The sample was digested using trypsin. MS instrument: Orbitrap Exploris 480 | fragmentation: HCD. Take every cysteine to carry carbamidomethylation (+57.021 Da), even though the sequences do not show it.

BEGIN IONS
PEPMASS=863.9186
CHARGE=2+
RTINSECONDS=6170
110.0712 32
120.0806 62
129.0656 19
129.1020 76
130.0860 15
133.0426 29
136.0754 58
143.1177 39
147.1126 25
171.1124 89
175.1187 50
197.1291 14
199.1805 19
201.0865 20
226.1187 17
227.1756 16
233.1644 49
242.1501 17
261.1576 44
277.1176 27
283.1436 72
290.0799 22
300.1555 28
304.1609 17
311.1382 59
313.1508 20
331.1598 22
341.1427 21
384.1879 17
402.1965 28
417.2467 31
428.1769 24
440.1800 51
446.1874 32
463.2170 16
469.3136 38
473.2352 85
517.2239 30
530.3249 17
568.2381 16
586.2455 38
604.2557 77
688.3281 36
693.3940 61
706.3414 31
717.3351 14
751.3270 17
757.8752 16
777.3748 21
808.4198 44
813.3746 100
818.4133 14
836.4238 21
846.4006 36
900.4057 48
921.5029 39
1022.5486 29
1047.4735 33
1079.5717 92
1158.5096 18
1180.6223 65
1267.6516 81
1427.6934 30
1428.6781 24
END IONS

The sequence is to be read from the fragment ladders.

The 2+ precursor at m/z 863.9186 corresponds to a neutral mass of 1725.823 Da.

y-ion ladder, read starting at the C-terminus, from H2O plus a proton (19.018):
y1 175.1187: +156.1009 = R
y2 304.1609: +129.0422 = E
y3 417.2467: +113.0858 = L/I
y4 530.3249: +113.0782 = L/I
y5 693.3940: +163.0691 = Y
y6 808.4198: +115.0258 = D
y7 921.5029: +113.0831 = L/I
y8 1022.5486: +101.0457 = T
y9 1079.5717: +57.0231 = G
y10 1180.6223: +101.0506 = T
y11 1267.6516: +87.0293 = S
y12 1427.6934: +160.0418 = C(+57.02)
Whole peptide (MH+) minus the last y ion: 299.14 = residues left unassigned

Here is the b series, read from the N-terminus and starting from a proton (1.007):
b2 171.1124: +170.1051 = perhaps A + V, or G + L/I (order unknown)
b3 300.1555: +129.0431 = E

Sequence with mass gaps: (170.1051 Da)ECSTGTLDYLLER. I and L are not distinguished.

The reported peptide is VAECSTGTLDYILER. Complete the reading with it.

- VA: calculated 170.106, observed 170.1051
Its calculated mass is 1725.824 Da, and the precursor gives 1725.823.

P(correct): 0.99
What each peak is:
immonium C(cam)	133.0426
immonium Y	136.0754
a2	143.1177
b2	171.1124
y1	175.1187
b3	300.1555
y2	304.1609
y3	417.2467
y4	530.3249
y5	693.3940
y6	808.4198
y7	921.5029
y8	1022.5486
y9	1079.5717
y10	1180.6223
y11	1267.6516
y12	1427.6934
Further peaks fit a co-eluting peptide: YFEIQFSPGGEPDGGK, 2+, precursor 864.40. Ions: y1 147.1126, y3 261.1576, b2 311.1382, b3 440.1800, y5 473.2352, y9 813.3746, y10 900.4057, y11 1047.4735